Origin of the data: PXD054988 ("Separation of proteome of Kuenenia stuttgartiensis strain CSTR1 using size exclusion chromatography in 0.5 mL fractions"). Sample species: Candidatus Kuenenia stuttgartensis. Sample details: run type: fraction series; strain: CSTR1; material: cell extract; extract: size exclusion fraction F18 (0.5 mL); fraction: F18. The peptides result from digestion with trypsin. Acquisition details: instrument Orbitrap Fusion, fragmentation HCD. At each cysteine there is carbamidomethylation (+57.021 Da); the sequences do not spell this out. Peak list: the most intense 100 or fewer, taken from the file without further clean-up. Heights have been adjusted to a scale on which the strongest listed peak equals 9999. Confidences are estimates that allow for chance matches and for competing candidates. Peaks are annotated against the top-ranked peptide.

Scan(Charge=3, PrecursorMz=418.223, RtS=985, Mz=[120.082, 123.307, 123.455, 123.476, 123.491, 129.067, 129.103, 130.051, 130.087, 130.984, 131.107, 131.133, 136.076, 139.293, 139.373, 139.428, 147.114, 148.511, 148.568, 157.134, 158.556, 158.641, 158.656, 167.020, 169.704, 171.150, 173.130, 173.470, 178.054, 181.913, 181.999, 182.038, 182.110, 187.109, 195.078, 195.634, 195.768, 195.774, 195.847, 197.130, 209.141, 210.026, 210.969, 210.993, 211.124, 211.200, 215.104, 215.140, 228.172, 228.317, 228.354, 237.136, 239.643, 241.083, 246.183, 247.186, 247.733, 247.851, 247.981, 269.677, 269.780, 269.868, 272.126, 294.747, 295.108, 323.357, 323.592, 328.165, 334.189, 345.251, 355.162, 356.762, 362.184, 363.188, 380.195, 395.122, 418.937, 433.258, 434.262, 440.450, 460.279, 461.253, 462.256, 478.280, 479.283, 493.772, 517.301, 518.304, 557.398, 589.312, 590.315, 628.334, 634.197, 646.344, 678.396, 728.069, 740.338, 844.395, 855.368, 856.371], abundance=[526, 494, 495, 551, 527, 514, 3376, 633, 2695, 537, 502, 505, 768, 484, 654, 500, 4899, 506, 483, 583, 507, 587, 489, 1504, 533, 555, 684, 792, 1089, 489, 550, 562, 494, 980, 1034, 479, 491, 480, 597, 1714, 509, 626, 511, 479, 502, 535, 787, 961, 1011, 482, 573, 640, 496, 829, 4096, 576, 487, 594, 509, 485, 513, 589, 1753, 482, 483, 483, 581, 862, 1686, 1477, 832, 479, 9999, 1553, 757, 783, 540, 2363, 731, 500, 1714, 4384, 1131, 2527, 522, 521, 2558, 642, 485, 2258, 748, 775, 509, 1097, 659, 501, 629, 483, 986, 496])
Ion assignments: 147.114 -> y1 +K; 246.183 -> y2 +V; 345.251 -> y3 +V; 173.130 -> y3(2+); 460.279 -> y4 +D; 517.301 -> y5 +G; 646.344 -> y6 +E; 380.195 -> b3 +EIH; 129.103 -> y1-18; 130.087 -> y1-17; 228.172 -> y2-18; 628.334 -> y6-18; 362.184 -> b3-18; 461.253 -> b4-18; 589.312 -> b5-18; 215.140 -> a2; 272.126 -> int GDV; 478.280 -> int IHVQ; 247.186 -> y2+i; 363.188 -> b3-18+i; 462.256 -> b4-18+i; 479.283 -> int IHVQ+i; 518.304 -> y5+i; 590.315 -> b5-18+i
Rank 1: EIHVQEGDVVK (99%)